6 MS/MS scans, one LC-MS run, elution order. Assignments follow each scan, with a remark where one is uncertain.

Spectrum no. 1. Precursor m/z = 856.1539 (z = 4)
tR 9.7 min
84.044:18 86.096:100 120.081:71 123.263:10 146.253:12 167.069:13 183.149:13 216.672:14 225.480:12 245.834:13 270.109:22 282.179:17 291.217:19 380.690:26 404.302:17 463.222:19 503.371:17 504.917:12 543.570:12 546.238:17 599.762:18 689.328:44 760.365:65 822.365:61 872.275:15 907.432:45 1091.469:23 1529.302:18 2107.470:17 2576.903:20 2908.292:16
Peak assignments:
y_4: 463.222
y_7: 822.365
y_10: 1091.469
y_10²⁺: 546.238
b_6: 689.328
b_7: 760.365
b_8: 907.432
int. PGD: 270.109
imm. Q-NH3: 84.044
imm. L/I: 86.096
imm. F: 120.081
Top hit: [iTRAQ4plex]-SNTGGQAFPQC[Carbamidomethyl]VFDHWQILPGDPFDNSSR (60%); something else (40%)

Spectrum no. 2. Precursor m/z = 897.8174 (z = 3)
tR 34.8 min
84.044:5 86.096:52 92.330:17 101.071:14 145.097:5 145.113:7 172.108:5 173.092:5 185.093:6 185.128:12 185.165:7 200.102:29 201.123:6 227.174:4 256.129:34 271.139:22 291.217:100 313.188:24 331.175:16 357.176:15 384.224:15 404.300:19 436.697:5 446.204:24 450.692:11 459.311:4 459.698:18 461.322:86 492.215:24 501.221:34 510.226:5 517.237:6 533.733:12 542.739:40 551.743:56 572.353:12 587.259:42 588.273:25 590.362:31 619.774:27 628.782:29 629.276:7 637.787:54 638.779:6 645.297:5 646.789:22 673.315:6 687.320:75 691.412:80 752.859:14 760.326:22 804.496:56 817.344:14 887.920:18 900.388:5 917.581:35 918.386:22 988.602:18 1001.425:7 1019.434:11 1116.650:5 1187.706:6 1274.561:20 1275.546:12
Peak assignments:
y_1: 291.217
y_2: 404.300
y_3: 461.322
y_4: 590.362
y_5: 691.412
y_6: 804.496
y_7: 917.581
y_8: 988.602
y_10: 1187.706
b_2: 331.175
b_3: 446.204
b_4: 517.237
b_5: 588.273
b_6: 645.297
b_7: 760.326
b_8: 817.344
b_9: 918.386
b_10: 1019.434
y_4-H2O: 572.353
b_9-H2O: 900.388
b_10-H2O: 1001.425
b_13-H2O: 1274.561
b_13-NH3: 1275.546
int. TA-CO: 145.097
int. AQ-CO: 172.108
int. TA: 173.092
int. LA: 185.128
int. AQ: 200.102
int. TV: 201.123
int. II: 227.174
int. AQA: 271.139
int. LAQ: 313.188
int. LAQA: 384.224
imm. E-H2O: 84.044
imm. L/I: 86.096
imm. Q: 101.071
Top hit: [iTRAQ4plex]-AN[Deamidated]DAAGDGTTTATVLAQAIITEGLK[iTRAQ4plex] (98%)
Molecular formula: C109[13C]6H195N29[15N]2O42

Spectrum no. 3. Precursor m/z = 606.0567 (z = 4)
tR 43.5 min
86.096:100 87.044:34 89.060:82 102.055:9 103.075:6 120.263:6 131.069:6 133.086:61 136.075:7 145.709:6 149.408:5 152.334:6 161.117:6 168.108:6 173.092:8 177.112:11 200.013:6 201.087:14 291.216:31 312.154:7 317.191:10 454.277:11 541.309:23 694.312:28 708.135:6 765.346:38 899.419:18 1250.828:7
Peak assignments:
y_1: 291.216
y_2: 454.277
y_3: 541.309
y_6: 899.419
b_2: 317.191
b_5: 694.312
b_6: 765.346
int. AE-CO: 173.092
int. AE: 201.087
imm. L/I: 86.096
imm. E: 102.055
imm. Y: 136.075
Top hit: [iTRAQ4plex]-TAFDDAIAELDTLNEDSYK[iTRAQ4plex] at M+2 (90%)
Molecular formula: C100[13C]6H163N23[15N]2O39

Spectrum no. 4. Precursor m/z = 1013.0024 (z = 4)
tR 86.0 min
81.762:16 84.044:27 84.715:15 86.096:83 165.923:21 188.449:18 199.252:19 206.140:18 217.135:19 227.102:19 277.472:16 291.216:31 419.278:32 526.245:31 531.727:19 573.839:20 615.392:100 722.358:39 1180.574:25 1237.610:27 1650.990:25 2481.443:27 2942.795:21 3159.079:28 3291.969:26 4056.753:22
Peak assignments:
y_1: 291.216
y_3: 419.278
y_5: 615.392
b_3: 526.245
b_5: 722.358
imm. E-H2O: 84.044
imm. L/I: 86.096
Top hit: [iTRAQ4plex]-YSMPVPMMNIINGGEHADNNVDIQEFMIQPVGAK[iTRAQ4plex] at M+1 (30%); [iTRAQ4plex]-YSMPVPMMNIIN[Deamidated]GGEHADNNVDIQEFMIQPVGAK[iTRAQ4plex] (15%); something else (55%)
The 1 Da shift has two readings: isotope or deamidation.

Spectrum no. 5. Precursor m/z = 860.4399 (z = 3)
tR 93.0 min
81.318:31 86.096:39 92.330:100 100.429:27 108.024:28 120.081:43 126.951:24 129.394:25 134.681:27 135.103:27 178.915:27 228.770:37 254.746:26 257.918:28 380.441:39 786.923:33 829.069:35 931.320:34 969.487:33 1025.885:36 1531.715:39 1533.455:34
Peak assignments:
y_8: 969.487
y_12²⁺: 786.923
imm. L/I: 86.096
Top hit: [iTRAQ4plex]-VEDM[Oxidation]QRSMLSK[iTRAQ4plex]DNTVHDLR at M+1 (25%); [iTRAQ4plex]-VEDMQRSM[Oxidation]LSK[iTRAQ4plex]DNTVHDLR at M+1 (25%); something else (50%)
The site of the modification is ambiguous.

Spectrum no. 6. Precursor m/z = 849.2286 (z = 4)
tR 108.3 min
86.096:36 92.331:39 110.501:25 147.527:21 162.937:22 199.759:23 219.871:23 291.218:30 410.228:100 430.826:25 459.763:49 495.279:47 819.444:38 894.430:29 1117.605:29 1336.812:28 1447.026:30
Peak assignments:
y_1: 291.218
y_18²⁺: 1117.605
b_8: 819.444
imm. L/I: 86.096
Top hit: [iTRAQ4plex]-FGVSAAAAVAVAAGPVEAAEEK[iTRAQ4plex]TEFDVILK[iTRAQ4plex] at M+1 (60%); something else (40%)

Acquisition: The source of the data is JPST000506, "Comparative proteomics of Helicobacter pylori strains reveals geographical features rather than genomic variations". The sample: organism: Helicobacter pylori. Protein digestion was performed with trypsin.